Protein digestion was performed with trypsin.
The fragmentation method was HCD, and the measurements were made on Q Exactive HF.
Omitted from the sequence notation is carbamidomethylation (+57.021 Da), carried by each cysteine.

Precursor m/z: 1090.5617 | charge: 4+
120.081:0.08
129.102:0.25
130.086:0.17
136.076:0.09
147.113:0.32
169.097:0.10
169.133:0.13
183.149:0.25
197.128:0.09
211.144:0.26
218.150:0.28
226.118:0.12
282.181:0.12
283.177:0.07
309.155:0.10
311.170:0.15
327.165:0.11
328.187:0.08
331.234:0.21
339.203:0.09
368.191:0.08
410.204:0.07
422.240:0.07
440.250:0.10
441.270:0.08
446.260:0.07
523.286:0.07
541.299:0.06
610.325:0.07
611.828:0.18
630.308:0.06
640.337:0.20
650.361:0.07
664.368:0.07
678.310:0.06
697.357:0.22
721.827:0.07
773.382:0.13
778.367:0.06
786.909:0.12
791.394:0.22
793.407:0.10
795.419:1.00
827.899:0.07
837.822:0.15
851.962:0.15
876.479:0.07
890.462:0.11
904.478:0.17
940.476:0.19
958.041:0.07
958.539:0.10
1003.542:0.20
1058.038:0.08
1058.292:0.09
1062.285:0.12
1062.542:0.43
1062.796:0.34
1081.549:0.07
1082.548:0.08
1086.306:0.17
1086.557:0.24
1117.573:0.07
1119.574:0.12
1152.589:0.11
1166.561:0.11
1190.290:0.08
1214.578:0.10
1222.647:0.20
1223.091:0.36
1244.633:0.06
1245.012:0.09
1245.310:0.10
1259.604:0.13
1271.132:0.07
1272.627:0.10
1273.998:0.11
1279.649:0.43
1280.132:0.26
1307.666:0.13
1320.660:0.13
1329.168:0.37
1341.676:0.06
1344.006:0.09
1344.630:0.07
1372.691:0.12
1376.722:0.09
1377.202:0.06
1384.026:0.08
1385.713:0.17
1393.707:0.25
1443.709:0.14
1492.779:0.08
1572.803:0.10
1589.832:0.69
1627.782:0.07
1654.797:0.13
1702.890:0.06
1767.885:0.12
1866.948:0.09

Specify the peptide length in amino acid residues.
Peptide length = 40 residues.

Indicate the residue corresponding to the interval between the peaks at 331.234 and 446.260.
Spacing 115.026 -> aspartate (D), residue mass 115.027.

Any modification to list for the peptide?
No modification to report.

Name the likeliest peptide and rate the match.
1. LPAGTTSYLVNQDDEEDLRLVDLVIPVNGPGKFEAFDLAK: 0.98

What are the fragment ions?
120.081 imm. F; 129.102 y1-H2O; 130.086 y1-NH3; 136.076 imm. Y; 147.113 y1; 169.097 internal PA; 169.133 internal PV-CO; 183.149 a2; 197.128 internal PV; 211.144 b2; 218.150 y2; 226.118 internal PAG; 282.181 b3; 283.177 internal PGK; 311.170 internal PVN; 327.165 internal PAGT; 328.187 internal LVD; 331.234 y3; 339.203 b4; 368.191 internal PVNG; 422.240 b5-H2O; 440.250 b5; 441.270 internal LVDL; 446.260 y4; 523.286 b6-H2O; 541.299 b6; 610.325 b7-H2O; 611.828 y11++; 640.337 y12++; 664.368 y6; 697.357 y13++; 773.382 b8-H2O; 786.909 y15-NH3++; 791.394 b8; 793.407 y7; 795.419 y15++; 837.822 y23+++; 851.962 y16++; 876.479 a9; 904.478 b9; 940.476 y8; 958.041 y18++; 958.539 y18++ iso1; 1003.542 b10; 1081.549 y29+++; 1086.306 precursor-NH3++++; 1086.557 precursor-NH3++++ iso1; 1119.574 y30+++; 1152.589 y31+++; 1190.290 y32+++; 1214.578 b22-NH3++; 1222.647 y11; 1223.091 b22++; 1244.633 y33+++; 1271.132 b23-NH3++; 1320.660 b24-NH3++; 1329.168 b24++; 1377.202 b25-NH3++; 1385.713 b25++; 1393.707 y13; 1492.779 y14; 1572.803 y15-NH3; 1589.832 y15

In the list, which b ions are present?
b2, b3, b4, b5, b6, b8, b9, b10, b22, b24 and b25.